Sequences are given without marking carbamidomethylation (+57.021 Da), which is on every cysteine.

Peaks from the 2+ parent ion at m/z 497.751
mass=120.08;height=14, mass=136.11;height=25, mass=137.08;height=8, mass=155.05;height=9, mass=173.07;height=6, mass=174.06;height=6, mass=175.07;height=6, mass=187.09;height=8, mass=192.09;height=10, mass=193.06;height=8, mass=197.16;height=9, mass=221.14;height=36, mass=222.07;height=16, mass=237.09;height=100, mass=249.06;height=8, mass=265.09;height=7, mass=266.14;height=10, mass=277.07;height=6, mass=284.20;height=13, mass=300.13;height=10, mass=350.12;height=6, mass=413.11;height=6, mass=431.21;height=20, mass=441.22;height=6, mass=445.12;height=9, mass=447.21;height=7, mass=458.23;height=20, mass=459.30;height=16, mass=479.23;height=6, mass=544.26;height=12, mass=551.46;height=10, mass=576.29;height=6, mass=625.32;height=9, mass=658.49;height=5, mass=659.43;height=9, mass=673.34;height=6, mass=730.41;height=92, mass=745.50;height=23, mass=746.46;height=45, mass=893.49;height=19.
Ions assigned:
m/z 155.05: y1+
m/z 284.20: y2+
m/z 431.21: y3+
m/z 544.26: y4+
m/z 673.34: y5+
m/z 730.41: y6+
m/z 893.49: y7+
m/z 447.21: y7++
m/z 265.09: b2+
m/z 266.14: y2-H2O+
m/z 237.09: a2+
m/z 120.08: imm(F)
m/z 136.11: imm(Y)
Suggested sequence: TYGEIFEK(+8) (confidence 99%)
Chemical formula: C40[13C]6H67N7[15N]2O15; Calculated mass: 993.4899 Da; Share of listed intensity explained: 52%; Bond coverage: 7 of 7; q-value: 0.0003; Source protein: NADH dehydrogenase [ubiquinone] 1 subunit C2 (NDUFC2, O95298); Protein positions: 107-114; Species: Homo sapiens; Neutral mass: 993.487 Da; Order not fixed by the main ion series: none

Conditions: The sample was sourced from Homo sapiens. Sample conditions: strain: HEK293 Flp-In T-REx; material: whole cell lysate; medium: SILAC DMEM high glucose with 10% dialyzed FBS; time: 72 h after siRNA transfection; silac mix: TRABD siRNA versus non-targeting siRNA. Protease for the digest: trypsin. The fragmentation method was HCD, and the measurements were made on Orbitrap Ascend. Fragment m/z values are accurate only to about 0.5.